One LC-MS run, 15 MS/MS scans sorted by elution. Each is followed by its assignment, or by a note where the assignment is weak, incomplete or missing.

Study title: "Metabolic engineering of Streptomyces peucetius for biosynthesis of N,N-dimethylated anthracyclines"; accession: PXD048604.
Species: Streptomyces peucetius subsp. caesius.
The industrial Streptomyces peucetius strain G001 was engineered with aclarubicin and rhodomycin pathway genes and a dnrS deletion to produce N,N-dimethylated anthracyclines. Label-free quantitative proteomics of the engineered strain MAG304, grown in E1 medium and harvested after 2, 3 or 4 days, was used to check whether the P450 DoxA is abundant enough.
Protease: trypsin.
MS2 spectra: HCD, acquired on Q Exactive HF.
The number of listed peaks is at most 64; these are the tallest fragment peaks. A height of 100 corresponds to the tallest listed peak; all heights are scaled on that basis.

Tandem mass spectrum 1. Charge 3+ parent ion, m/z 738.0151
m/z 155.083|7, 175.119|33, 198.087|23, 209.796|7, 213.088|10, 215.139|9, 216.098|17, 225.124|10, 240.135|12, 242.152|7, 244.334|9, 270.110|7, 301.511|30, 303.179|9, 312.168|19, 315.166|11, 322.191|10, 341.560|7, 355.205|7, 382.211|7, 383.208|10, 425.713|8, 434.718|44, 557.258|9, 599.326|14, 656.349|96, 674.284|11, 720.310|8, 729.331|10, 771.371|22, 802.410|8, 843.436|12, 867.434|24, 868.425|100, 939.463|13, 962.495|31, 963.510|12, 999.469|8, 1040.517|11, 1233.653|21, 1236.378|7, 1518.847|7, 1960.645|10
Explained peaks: 175.119 is y1 +R, 771.371 is y7, 868.425 is y8 +P, 434.718 is y8^2, 939.463 is y9 +A, 1040.517 is y10 +T, 216.098 is b3 +GSA, 315.166 is b4 +V, 557.258 is b6 +NQ, 425.713 is y8-18^2, 198.087 is b3-18
Candidate peptides:
- GSAVNQDGASN(deam)GLTAPNGPAQER, 0.85
- something unlisted, 0.15

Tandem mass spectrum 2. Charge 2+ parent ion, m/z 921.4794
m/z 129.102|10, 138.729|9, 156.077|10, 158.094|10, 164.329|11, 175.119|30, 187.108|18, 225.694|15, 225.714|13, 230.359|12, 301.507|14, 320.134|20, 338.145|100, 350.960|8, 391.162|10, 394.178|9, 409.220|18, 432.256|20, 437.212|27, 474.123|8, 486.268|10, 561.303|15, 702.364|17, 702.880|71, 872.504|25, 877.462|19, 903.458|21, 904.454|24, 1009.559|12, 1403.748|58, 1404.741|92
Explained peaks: 175.119 is y1 +R, 872.504 is y8, 1009.559 is y9 +H, 1403.748 is y13, 338.145 is b3 +AEH, 437.212 is b4 +V, 702.364 is b7 +PPA, 158.094 is y1-17, 320.134 is b3-18, 409.220 is a4, 1404.741 is y13 iso1
Candidate peptides:
- AEHVPPAEHPAYPVGLR via the M+2 peak, 0.90

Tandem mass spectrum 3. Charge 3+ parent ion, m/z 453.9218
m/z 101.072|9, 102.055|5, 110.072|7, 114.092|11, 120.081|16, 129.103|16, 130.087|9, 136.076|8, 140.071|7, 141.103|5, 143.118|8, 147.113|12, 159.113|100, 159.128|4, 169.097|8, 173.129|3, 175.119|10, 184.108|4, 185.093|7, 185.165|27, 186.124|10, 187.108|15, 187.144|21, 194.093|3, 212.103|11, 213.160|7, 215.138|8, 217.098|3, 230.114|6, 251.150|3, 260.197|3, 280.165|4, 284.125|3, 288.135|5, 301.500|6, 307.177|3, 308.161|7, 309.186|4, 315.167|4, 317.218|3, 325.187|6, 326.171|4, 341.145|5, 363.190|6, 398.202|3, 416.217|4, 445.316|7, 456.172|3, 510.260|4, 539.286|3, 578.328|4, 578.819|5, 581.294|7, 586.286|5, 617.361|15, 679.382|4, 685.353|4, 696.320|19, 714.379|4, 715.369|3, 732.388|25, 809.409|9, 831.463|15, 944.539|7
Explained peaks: 147.113 is y1 +K, 260.197 is y2 +L, 445.316 is y3 +K(cam), 617.361 is y5 +GD, 309.186 is y5^2, 732.388 is y6 +D, 831.463 is y7 +V, 944.539 is y8 +L, 187.108 is b2 +SV, 315.167 is b3 +Q, 416.217 is b4 +T, 129.103 is y1-18, 130.087 is y1-17, 714.379 is y6-18, 715.369 is y6-17, 578.328 is y10-18^2, 578.819 is y10-17^2, 169.097 is b2-18, 398.202 is b4-18, 159.113 is a2, 185.165 is internal LV-28, 187.144 is internal TL-28, 212.103 is internal QT-18, 213.160 is internal LV, 215.138 is internal TL, 230.114 is internal QT, 101.072 is imm(Q)
Candidate peptides:
- SVQTLVDGDK(cam)LK, 0.70
- something unlisted, 0.30

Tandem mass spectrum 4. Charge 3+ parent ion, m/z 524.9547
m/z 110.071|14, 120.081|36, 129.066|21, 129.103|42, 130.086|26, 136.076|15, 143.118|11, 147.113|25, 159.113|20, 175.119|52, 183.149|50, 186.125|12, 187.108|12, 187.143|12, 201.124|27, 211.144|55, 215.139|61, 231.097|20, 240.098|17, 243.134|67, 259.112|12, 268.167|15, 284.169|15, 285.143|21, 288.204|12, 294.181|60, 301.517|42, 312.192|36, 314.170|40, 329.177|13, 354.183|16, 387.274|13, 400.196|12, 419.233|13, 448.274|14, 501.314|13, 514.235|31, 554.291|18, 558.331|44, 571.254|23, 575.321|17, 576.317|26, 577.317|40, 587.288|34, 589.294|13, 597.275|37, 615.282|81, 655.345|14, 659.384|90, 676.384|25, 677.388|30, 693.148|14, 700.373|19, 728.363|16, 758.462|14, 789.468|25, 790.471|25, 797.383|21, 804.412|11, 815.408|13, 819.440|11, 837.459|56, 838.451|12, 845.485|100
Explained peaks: 175.119 is y1 +R, 288.204 is y2 +L, 387.274 is y3 +V, 501.314 is y4 +N, 558.331 is y5 +G, 659.384 is y6 +T, 758.462 is y7 +V, 845.485 is y8 +S, 400.196 is b3 +(cam)-RGE, 514.235 is b4 +N, 615.282 is b5 +T, 728.363 is b6 +I, 815.408 is b7 +S, 597.275 is b5-18, 797.383 is b7-18, 587.288 is a5, 700.373 is a6
Candidate peptides:
- (cam)-RGENTISVTGNVLR, 0.65
- RGE(cam)NTISVTGNVLR, 0.05
- something unlisted, 0.30
Same sequence; the site is what is uncertain.

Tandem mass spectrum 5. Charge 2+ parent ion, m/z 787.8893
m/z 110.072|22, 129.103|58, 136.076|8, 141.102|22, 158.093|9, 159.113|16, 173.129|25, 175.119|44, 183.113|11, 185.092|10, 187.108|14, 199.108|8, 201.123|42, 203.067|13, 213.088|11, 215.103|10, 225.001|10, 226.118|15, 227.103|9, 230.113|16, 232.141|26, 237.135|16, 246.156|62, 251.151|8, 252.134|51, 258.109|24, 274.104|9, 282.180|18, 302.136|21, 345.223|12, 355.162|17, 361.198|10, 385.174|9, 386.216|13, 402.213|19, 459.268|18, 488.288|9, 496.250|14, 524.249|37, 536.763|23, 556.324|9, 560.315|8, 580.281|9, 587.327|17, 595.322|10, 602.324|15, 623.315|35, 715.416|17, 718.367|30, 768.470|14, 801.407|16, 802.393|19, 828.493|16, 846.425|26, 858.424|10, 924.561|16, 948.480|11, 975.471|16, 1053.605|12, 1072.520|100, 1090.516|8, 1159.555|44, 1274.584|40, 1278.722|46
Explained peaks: 175.119 is y1 +R, 232.141 is y2 +G, 345.223 is y3 +L, 459.268 is y4 +N, 587.327 is y5 +Q, 718.367 is y6 +M, 846.425 is y7 +Q, 975.471 is y8 +E, 1072.520 is y9 +P, 536.763 is y9^2, 1159.555 is y10 +S, 580.281 is y10^2, 1274.584 is y11 +D, 201.123 is b2 +LS, 158.093 is y1-17, 183.113 is b2-18, 282.180 is b3-18, 173.129 is a2, 302.136 is internal SVD, 355.162 is internal PEQ
Candidate peptides:
- LSVDSPEQMQNLGR via the M+1 peak, 0.99

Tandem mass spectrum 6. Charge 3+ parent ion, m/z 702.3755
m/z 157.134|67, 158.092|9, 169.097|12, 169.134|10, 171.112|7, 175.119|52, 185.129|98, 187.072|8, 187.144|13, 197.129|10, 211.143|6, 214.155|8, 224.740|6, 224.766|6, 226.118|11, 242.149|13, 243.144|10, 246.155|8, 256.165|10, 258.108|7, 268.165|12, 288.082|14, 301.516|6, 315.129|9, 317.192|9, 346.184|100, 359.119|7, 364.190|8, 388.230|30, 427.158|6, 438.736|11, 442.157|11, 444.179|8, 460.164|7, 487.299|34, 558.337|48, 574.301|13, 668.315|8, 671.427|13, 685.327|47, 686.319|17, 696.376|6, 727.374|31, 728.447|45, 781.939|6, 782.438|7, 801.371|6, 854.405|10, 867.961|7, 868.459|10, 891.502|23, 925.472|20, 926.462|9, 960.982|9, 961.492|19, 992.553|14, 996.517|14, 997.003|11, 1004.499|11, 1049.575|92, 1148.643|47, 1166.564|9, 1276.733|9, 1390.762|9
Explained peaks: 175.119 is y1 +R, 246.155 is y2 +A, 317.192 is y3 +A, 388.230 is y4 +A, 487.299 is y5 +V, 558.337 is y6 +A, 671.427 is y7 +L, 728.447 is y8 +G, 891.502 is y9 +Y, 992.553 is y10 +T, 1049.575 is y11 +G, 1148.643 is y12 +V, 1276.733 is y13 +K, 781.939 is y16^2 +TAN, 867.961 is y18^2 +GD, 925.472 is y19^2 +N(deam), 960.982 is y20^2 +A, 996.517 is y21^2 +A, 185.129 is b2 +IA, 256.165 is b3 +A, 158.092 is y1-17, 157.134 is a2, 696.376 is parent-18^3, 171.112 is internal GL, 187.072 is internal AN(deam), 242.149 is internal GLA, 243.144 is internal NK, 258.108 is internal AAN(deam), 288.082 is internal N(deam)GD, 315.129 is internal AAN(deam)G, 359.119 is internal AN(deam)GD, 782.438 is y16^2 iso1, 868.459 is y18^2 iso1, 961.492 is y20^2 iso1
Candidate peptides:
- IAAN(deam)GDTANKVGTYGLAVAAAR, 0.95

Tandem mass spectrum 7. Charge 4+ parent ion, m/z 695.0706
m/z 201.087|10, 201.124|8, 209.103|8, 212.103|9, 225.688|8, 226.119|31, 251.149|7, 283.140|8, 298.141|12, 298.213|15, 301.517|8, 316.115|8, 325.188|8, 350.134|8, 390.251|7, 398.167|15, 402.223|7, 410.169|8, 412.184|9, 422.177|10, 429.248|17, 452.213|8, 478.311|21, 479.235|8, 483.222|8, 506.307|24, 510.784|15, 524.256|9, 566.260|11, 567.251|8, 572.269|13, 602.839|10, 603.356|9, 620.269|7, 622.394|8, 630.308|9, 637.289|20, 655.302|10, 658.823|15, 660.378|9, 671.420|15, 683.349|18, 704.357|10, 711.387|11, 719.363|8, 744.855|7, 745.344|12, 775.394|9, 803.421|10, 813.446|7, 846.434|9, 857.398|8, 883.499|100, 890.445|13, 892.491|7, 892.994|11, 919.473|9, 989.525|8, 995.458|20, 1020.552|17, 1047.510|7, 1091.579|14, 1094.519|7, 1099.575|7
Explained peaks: 683.349 is y6, 919.473 is y8 +HV, 630.308 is y12^2, 658.823 is y13^2 +G, 744.855 is y15^2 +GN(deam), 857.398 is y17^2 +PQ, 212.103 is b2 +NP, 412.184 is b4 +EA, 483.222 is b5 +A, 655.302 is b7 +TA, 566.260 is b6-18, 567.251 is b6-17, 637.289 is b7-18
Candidate peptides:
- NPEAATAFFDPQGN(deam)GPAGDHVGNDHLK, 0.90

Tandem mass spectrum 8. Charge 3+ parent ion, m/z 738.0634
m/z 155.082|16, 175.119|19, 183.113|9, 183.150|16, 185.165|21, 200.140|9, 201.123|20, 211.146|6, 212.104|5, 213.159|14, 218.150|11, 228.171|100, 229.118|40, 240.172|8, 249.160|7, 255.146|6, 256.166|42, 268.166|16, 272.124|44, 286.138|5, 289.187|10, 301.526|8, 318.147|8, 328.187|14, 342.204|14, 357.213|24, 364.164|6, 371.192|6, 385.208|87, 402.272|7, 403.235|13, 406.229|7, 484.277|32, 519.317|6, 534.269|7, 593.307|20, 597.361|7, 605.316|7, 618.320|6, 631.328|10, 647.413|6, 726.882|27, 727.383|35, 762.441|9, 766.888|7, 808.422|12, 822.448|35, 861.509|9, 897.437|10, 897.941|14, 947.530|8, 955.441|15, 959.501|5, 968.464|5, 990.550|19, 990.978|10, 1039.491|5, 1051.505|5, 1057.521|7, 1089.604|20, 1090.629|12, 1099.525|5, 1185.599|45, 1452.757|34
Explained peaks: 218.150 is y2 +AK, 289.187 is y3 +A, 402.272 is y4 +I, 822.448 is y8, 959.501 is y9 +H, 1185.599 is y11 +PE, 593.307 is y11^2, 1452.757 is y14 +PGL, 726.882 is y14^2, 808.422 is y15^2 +Y, 256.166 is b2 +(cam)-VV, 385.208 is b3 +E, 484.277 is b4 +V, 597.361 is b5 +L, 200.140 is y2-18, 201.123 is y2-17, 228.171 is a2, 357.213 is a3, 155.082 is internal PG, 183.150 is internal LP-28, 185.165 is internal VL-28, 211.146 is internal LP, 213.159 is internal VL, 229.118 is internal VE, 268.166 is internal PGL, 318.147 is internal YPG, 328.187 is internal VEV, 342.204 is internal EVL, 364.164 is internal PEH, 534.269 is internal PGHEI, 727.383 is y14^2 iso1
Candidate peptides:
- (cam)-VVEVLYPGLPEHPGHEIAAK, 0.65
- something unlisted, 0.35

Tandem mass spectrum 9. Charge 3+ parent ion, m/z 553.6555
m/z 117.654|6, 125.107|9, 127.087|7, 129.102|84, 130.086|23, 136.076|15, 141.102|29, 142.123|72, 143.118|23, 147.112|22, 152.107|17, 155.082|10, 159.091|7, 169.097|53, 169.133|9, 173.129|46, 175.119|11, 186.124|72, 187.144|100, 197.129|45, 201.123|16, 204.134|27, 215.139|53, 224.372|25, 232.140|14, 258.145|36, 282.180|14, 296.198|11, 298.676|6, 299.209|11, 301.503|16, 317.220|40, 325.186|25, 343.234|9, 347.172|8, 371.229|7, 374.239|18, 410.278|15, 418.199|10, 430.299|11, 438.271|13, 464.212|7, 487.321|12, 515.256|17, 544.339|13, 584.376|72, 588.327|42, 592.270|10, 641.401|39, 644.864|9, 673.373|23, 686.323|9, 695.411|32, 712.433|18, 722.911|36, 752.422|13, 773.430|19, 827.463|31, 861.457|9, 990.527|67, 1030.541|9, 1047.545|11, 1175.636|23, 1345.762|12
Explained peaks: 147.112 is y1 +K, 317.220 is y3 +GL, 430.299 is y4 +L, 487.321 is y5 +G, 584.376 is y6 +P, 712.433 is y7 +Q, 827.463 is y8 +D, 990.527 is y9 +Y, 1175.636 is y10 +K(cam), 588.327 is y10^2, 644.864 is y11^2 +I, 1345.762 is y12 +G, 673.373 is y12^2, 722.911 is y13^2 +V, 773.430 is y14^2 +T, 215.139 is b2 +IT, 371.229 is b4 +VG, 129.102 is y1-18, 130.086 is y1-17, 299.209 is y3-18, 695.411 is y7-17, 197.129 is b2-18, 296.198 is b3-18, 187.144 is a2, 343.234 is a4, 127.087 is internal PG-28, 155.082 is internal PG, 173.129 is internal TV-28, 201.123 is internal TV, 258.145 is internal TVG, 325.186 is internal PGLG, 438.271 is internal PGLGL, 464.212 is internal K(cam)YD, 592.270 is internal K(cam)YDQ, 136.076 is imm(Y)
Candidate peptides:
- ITVGIK(cam)YDQPGLGLK, 0.75
- something unlisted, 0.25

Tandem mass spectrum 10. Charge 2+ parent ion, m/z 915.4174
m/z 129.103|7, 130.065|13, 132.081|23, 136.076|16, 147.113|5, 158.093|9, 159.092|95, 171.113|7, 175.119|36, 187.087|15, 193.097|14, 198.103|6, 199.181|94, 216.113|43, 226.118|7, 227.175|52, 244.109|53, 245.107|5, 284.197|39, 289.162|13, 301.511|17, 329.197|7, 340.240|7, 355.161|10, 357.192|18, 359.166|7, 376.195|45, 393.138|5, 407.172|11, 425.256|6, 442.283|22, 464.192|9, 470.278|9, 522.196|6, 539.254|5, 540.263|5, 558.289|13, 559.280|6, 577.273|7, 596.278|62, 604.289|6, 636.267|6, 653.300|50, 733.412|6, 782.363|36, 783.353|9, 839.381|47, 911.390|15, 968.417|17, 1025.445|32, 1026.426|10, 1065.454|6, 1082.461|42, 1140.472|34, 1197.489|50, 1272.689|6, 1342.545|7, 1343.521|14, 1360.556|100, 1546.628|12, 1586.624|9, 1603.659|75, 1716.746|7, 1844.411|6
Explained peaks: 175.119 is y1 +R, 289.162 is y2 +N, 376.195 is y3 +S, 539.254 is y4 +Y, 596.278 is y5 +G, 782.363 is y6 +W, 968.417 is y7 +E(cam), 1082.461 is y8 +N, 1197.489 is y9 +D, 1360.556 is y10 +Y, 1546.628 is y11 +W, 1603.659 is y12 +G, 1716.746 is y13 +L, 227.175 is b2 +IL, 284.197 is b3 +G, 470.278 is b4 +W, 158.093 is y1-17, 359.166 is y3-17, 1065.454 is y8-17, 1342.545 is y10-18, 1343.521 is y10-17, 1586.624 is y12-17, 199.181 is a2, 442.283 is a4, 171.113 is internal LG, 216.113 is internal GW-28, 244.109 is internal GW, 357.192 is internal LGW, 393.138 is internal YDN, 407.172 is internal GWY, 522.196 is internal GWYD, 136.076 is imm(Y), 159.092 is imm(W)
Candidate peptides:
- ILGWYDNE(cam)WGYSNR, 0.55
- ILGWYD(cam)NEWGYSNR, 0.10
- something unlisted, 0.35
Same sequence; the site is what is uncertain.

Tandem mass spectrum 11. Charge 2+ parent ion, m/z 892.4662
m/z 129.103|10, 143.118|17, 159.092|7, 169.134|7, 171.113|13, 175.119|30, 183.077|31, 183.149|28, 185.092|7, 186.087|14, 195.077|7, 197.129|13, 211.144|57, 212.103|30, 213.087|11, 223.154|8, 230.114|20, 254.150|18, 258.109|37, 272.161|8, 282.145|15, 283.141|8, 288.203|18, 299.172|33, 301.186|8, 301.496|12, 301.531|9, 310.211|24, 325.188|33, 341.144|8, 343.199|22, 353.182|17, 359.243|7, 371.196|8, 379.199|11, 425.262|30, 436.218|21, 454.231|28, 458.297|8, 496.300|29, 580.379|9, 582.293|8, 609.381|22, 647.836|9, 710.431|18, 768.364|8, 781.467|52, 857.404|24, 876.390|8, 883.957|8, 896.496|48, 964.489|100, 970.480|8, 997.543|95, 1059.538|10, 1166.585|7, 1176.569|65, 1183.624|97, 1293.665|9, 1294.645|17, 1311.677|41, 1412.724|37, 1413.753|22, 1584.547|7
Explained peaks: 175.119 is y1 +R, 288.203 is y2 +L, 425.262 is y3 +H, 496.300 is y4 +A, 609.381 is y5 +L, 710.431 is y6 +T, 781.467 is y7 +A, 896.496 is y8 +D, 997.543 is y9 +T, 1183.624 is y10 +W, 1311.677 is y11 +Q, 1412.724 is y12 +T, 258.109 is b3 +EAG, 371.196 is b4 +L, 1293.665 is y11-18, 1294.645 is y11-17, 647.836 is y11-17^2, 183.077 is b2-18, 353.182 is b4-18, 454.231 is b5-18, 582.293 is b6-18, 768.364 is b7-18, 230.114 is a3, 343.199 is a4, 143.118 is internal GL-28, 171.113 is internal GL, 254.150 is internal GLT-18, 272.161 is internal GLT, 159.092 is imm(W)
Candidate peptides:
- EAGLTQWTDATLAHLR via the M+1 peak, 0.99

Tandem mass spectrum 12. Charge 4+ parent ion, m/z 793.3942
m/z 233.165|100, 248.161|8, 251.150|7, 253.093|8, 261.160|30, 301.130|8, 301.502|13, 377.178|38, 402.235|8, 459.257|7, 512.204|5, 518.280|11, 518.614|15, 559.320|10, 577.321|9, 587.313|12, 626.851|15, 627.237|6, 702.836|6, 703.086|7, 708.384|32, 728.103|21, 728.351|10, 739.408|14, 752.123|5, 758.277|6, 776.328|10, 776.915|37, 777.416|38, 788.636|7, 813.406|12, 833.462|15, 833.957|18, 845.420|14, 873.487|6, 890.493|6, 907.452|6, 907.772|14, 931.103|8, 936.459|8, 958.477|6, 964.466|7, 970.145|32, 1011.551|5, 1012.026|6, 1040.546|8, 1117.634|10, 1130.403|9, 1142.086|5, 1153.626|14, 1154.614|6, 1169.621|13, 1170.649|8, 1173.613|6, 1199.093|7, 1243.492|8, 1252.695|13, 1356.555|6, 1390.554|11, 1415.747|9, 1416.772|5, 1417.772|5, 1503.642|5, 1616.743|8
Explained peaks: 248.161 is y2 +TK, 402.235 is y4 +PG, 459.257 is y5 +G, 587.313 is y7 +GA, 813.406 is y9 +PE, 1040.546 is y11 +AR, 1153.626 is y12 +L, 577.321 is y12^2, 1252.695 is y13 +V, 626.851 is y13^2, 1415.747 is y14 +Y, 708.384 is y14^2, 776.915 is y15^2 +H, 518.280 is y15^3, 833.462 is y16^2 +L, 1011.551 is y19^2 +ENI, 1199.093 is y22^2 +DME, 845.420 is y23^3 +H, 907.452 is y25^3 +GE, 936.459 is y26^3 +S, 970.145 is y27^3 +T, 261.160 is b2 +FI, 1390.554 is b12, 1503.642 is b13 +I, 1616.743 is b14 +L, 233.165 is a2, 788.636 is parent-17^4, 251.150 is internal LH, 253.093 is internal HD, 301.130 is internal HY, 518.614 is y15^3 iso1, 777.416 is y15^2 iso1, 833.957 is y16^2 iso1
Candidate peptides:
- FITSGEHDMEENILHYVLARPEGAGPGTK via the M+2 peak, 0.99

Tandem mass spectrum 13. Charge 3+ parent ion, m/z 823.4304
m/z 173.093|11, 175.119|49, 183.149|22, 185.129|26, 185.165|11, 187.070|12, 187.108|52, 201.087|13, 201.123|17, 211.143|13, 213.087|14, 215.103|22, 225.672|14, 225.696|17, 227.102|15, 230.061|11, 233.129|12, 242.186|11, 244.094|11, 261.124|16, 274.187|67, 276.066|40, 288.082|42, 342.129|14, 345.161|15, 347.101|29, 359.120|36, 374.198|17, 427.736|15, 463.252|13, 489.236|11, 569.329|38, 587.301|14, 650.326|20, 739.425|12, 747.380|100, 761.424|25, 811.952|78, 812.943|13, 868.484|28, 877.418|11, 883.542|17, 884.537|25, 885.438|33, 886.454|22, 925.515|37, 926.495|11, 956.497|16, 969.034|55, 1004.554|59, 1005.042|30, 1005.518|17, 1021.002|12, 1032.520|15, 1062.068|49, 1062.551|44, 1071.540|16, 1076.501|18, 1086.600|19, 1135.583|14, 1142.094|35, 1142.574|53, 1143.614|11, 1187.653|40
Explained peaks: 175.119 is y1 +R, 739.425 is y7, 569.329 is y10^2 +RLE, 761.424 is y14^2, 811.952 is y15^2 +T, 868.484 is y16^2 +I, 925.515 is y17^2 +N, 969.034 is y18^2 +S, 1004.554 is y19^2 +A, 1062.068 is y20^2 +D, 1142.094 is y21^2 +C(cam), 185.129 is b2 +LA, 345.161 is b3 +C(cam), 347.101 is internal AC(cam)D
Candidate peptides:
- LAC(cam)DASNITGLVDRLEAHGLVSR via the M+1 peak, 0.99

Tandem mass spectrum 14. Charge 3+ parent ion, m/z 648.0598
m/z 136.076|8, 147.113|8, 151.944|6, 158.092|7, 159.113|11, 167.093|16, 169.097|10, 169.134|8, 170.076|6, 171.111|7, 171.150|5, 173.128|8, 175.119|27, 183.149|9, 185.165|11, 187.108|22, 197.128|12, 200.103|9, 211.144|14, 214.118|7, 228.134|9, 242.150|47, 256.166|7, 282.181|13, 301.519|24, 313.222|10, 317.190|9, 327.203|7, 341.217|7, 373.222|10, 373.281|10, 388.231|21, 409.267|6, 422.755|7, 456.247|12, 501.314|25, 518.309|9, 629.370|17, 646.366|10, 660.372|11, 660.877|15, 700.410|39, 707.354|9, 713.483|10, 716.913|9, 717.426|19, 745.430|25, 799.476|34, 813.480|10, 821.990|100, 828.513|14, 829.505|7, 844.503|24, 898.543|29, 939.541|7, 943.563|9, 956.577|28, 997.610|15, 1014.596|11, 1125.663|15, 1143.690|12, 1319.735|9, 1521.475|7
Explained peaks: 175.119 is y1 +R, 317.190 is y3 +AA, 388.231 is y4 +A, 501.314 is y5 +L, 629.370 is y6 +Q, 700.410 is y7 +A, 799.476 is y8 +V, 898.543 is y9 +V, 997.610 is y10 +V, 1125.663 is y11 +Q, 1319.735 is y12 +H(cam), 660.372 is y12^2, 716.913 is y13^2 +I, 821.990 is y15^2 +PL, 187.108 is b2 +VS, 1143.690 is b10, 813.480 is b15^2, 158.092 is y1-17, 169.097 is b2-18, 282.181 is b3-18, 159.113 is a2, 171.111 is internal VA, 183.149 is internal IP-28, 200.103 is internal AQ, 211.144 is internal IP, 214.118 is internal AAA, 228.134 is internal QV, 242.150 is internal QL, 256.166 is internal LAA, 327.203 is internal QVV, 518.309 is internal PLIH(cam), 646.366 is internal PLIH(cam)Q, 745.430 is internal PLIH(cam)QV, 660.877 is y12^2 iso1
Candidate peptides:
- VSIPLIH(cam)QVVVAQLAAAR, 0.75
- something unlisted, 0.25

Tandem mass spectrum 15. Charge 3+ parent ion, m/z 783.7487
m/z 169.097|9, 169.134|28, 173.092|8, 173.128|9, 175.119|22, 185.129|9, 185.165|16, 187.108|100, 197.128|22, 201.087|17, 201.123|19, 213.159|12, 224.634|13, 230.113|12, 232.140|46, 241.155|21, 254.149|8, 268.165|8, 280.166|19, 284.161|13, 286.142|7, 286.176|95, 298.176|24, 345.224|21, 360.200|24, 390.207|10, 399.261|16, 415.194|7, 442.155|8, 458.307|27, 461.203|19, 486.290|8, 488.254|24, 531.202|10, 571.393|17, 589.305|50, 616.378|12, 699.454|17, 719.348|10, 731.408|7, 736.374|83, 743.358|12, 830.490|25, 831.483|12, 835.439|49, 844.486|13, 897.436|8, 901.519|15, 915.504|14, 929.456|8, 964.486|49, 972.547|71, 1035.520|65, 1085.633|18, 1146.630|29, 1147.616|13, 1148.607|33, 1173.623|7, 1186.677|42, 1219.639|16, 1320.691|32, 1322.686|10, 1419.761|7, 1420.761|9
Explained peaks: 175.119 is y1 +R, 232.140 is y2 +G, 345.224 is y3 +L, 458.307 is y4 +L, 571.393 is y5 +L, 699.454 is y6 +Q, 830.490 is y7 +M, 1146.630 is y11, 201.123 is b2 +IS, 284.161 is b3-18, 173.128 is a2
Candidate peptides:
- ISTVTQPAYEIGSTAMQLLLGR, 0.90